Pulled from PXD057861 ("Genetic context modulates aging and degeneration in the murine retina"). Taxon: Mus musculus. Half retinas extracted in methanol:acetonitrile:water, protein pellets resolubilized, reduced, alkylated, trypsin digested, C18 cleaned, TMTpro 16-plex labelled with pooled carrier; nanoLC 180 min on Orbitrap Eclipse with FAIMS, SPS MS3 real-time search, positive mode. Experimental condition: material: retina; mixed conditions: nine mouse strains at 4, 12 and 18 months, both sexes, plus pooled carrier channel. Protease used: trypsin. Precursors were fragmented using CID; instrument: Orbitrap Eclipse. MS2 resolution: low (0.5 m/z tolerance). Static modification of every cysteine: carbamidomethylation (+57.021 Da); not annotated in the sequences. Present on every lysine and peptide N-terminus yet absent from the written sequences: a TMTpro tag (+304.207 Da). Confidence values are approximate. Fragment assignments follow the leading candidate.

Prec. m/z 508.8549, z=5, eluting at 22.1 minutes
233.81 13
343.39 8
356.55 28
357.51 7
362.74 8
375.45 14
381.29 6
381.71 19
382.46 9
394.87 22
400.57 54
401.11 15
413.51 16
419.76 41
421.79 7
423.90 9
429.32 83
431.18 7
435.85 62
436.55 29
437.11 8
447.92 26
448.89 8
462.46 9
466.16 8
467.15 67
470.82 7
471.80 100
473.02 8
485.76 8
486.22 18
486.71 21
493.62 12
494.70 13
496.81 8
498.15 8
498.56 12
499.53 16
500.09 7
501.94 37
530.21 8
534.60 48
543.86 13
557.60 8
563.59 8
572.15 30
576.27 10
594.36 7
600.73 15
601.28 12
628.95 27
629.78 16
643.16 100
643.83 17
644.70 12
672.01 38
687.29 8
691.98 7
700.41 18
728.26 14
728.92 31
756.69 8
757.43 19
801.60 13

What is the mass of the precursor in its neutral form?
2539.238 Da, i.e. (m/z − 1.00728) × 5.

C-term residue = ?
Arginine, symbol R.

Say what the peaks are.
y4 at 466.16 | y4++ at 233.81 | y11++ at 594.36 | y12++ at 643.16 | y12+++ at 429.32 | y14+++ at 467.15 | b6++ at 400.57 | b7++ at 435.85 | b13++ at 628.95 | a3 or b11++ at 572.15 | b5 or y15++ at 728.26

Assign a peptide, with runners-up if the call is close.
AHSAGAAASGGGGPQAQAHGEPHGR [almost certain, 98%]

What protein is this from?
7SK snRNA methylphosphate capping enzyme (Mepce, Q8K3A9), residues 55 to 79.

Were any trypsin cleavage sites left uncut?
No site was missed.

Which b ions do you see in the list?
b6, b7 and b13.